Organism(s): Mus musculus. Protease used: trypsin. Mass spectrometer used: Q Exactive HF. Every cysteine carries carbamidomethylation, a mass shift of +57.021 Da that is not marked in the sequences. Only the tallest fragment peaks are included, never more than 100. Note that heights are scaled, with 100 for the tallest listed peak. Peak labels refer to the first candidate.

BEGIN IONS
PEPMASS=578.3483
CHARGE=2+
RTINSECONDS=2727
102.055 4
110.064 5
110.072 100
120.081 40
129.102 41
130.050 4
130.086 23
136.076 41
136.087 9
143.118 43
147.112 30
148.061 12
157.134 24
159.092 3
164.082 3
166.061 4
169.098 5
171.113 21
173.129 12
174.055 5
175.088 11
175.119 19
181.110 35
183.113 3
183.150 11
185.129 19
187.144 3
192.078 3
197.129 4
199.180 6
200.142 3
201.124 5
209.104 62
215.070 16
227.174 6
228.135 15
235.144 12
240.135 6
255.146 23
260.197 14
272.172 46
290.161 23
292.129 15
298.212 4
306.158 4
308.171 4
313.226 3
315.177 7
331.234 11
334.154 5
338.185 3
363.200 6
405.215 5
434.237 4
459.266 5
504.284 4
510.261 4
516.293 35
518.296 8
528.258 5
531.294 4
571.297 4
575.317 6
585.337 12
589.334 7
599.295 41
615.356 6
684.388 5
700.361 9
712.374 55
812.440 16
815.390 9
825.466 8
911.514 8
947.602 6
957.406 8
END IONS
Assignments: {"147.112": "y1", "260.197": "y2", "331.234": "y3", "947.602": "y9", "209.104": "b2", "308.171": "b3", "528.258": "b5", "599.295": "b6", "712.374": "b7", "825.466": "b8", "129.102": "y1-H2O", "130.086": "y1-NH3", "313.226": "y3-H2O", "290.161": "b3-H2O", "181.110": "a2", "571.297": "a6", "684.388": "a7", "143.118": "int(AV-CO)", "157.134": "int(AL-CO)", "171.113": "int(AV)", "185.129": "int(AL)", "199.180": "int(LL-CO)", "227.174": "int(LL)", "228.135": "int(AVG)", "292.129": "int(GYA)", "298.212": "int(ALL)", "405.215": "int(GYAL)", "110.072": "immonium H", "136.076": "immonium Y"}
Plausible peptides:
1. HAVGYALLALK	0.99
Molecular formula: C55H90N14O13; Calculated mass: 1154.6812 Da; Error: +0.8 ppm; Share of listed intensity explained: 60%; Cleavages seen: 8 of 10; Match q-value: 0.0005; Protein's organism: Mus musculus; Measured neutral mass: 1154.682 Da; Specificity: one end was not made by the enzyme